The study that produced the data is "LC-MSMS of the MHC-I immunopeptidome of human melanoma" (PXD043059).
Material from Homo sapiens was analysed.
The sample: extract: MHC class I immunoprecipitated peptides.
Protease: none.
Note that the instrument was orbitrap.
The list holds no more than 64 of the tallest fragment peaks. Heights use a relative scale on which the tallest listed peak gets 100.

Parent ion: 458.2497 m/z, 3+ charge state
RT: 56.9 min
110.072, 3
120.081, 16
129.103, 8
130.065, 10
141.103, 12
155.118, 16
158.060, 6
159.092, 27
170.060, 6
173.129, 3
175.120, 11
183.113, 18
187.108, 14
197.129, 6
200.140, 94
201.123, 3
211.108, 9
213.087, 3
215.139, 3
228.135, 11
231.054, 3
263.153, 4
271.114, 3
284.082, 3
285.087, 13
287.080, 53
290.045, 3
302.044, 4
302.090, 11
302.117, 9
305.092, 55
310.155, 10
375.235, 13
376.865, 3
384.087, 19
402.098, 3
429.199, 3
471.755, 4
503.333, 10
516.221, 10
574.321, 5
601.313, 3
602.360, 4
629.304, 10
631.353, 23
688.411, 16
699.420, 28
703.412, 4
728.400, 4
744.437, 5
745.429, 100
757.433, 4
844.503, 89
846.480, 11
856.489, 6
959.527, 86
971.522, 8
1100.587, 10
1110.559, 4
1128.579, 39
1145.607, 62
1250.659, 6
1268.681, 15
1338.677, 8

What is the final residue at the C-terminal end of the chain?
R, that is, arginine.

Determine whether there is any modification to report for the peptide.
No, there is none to report.

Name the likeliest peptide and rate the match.
NIWDVGGQKSLR
Probability correct: 99%

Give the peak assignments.
y1: 175.120
y3: 375.235
y4: 503.333
y6: 688.411
y7: 745.429
y8: 844.503
y9: 959.527
y10: 1145.607
b2: 228.135
y7-NH3: 728.400
y9-NH3^2+: 471.755
y10-NH3: 1128.579
b2-NH3: 211.108
a2: 200.140
internal SL-CO: 173.129
internal SL-H2O: 183.113
internal SL: 201.123
imm W: 159.092

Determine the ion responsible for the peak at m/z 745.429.
Peak m/z 745.429 -> y7: the last 7 residues (GGQKSLR), charge 1+.

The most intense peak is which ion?
The signal at m/z 745.429 corresponds to y7, namely the last 7 residues (GGQKSLR), charge 1+.

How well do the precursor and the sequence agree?
m/z (calc) = 458.2492; error = +1.0 ppm.

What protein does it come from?
ADP-ribosylation factor-like protein 2 (ARL2, P36404), residues 63 to 74.